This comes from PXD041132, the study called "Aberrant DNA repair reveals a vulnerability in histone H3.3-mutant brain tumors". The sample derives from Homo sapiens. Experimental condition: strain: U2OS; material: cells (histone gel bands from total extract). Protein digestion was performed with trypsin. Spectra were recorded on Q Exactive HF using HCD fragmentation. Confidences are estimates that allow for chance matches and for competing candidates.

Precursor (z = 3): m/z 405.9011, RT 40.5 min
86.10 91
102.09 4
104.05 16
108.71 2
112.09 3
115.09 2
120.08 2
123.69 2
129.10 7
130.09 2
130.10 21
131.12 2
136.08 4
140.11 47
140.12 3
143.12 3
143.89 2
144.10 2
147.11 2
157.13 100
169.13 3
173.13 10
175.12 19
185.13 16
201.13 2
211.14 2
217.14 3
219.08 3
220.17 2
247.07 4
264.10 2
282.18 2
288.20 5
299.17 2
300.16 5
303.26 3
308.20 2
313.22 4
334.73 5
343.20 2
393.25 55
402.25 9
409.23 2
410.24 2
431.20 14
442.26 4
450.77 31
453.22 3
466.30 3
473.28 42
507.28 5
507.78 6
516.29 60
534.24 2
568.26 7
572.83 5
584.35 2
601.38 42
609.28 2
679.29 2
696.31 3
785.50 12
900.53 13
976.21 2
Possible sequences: {"AIMDK(prop)KANIR": 0.90}
Mods: propionylation on K5 | Precursor mass error: +0.8 ppm | Bond coverage: 9 of 9 | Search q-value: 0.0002 | Source protein: Elongation factor 2 (EEF2, P13639) | Location: 11-20 | Species: Homo sapiens | Observed mass: 1214.681 Da | Residues the ladder does not order: none
Annotated peaks:
86.10 91 imm L/I
102.09 4 unknown
104.05 16 imm M
108.71 2 unknown
112.09 3 imm R-NH3
115.09 2 unknown
120.08 2 unknown
123.69 2 unknown
129.10 7 unknown
130.09 2 unknown
130.10 21 unknown
131.12 2 unknown
136.08 4 unknown
140.11 47 unknown
140.12 3 unknown
143.12 3 unknown
143.89 2 unknown
144.10 2 unknown
147.11 2 unknown
157.13 100 a2
169.13 3 unknown
173.13 10 unknown
175.12 19 y1
185.13 16 b2
201.13 2 unknown
211.14 2 unknown
217.14 3 unknown
219.08 3 int MD-CO
220.17 2 unknown
247.07 4 int MD
264.10 2 unknown
282.18 2 unknown
288.20 5 y2
299.17 2 int ANI
300.16 5 int DK(prop)
303.26 3 unknown
308.20 2 unknown
313.22 4 int K(prop)K
334.73 5 unknown
343.20 2 unknown
393.25 55 y6^2
402.25 9 y3
409.23 2 unknown
410.24 2 unknown
431.20 14 b4
442.26 4 y7-NH3^2
450.77 31 y7^2
453.22 3 unknown
466.30 3 unknown
473.28 42 y4
507.28 5 y8-H2O^2
507.78 6 y8-NH3^2
516.29 60 y8^2
534.24 2 unknown
568.26 7 unknown
572.83 5 y9^2
584.35 2 y5-NH3
601.38 42 y5
609.28 2 unknown
679.29 2 unknown
696.31 3 unknown
785.50 12 y6
900.53 13 y7
976.21 2 unknown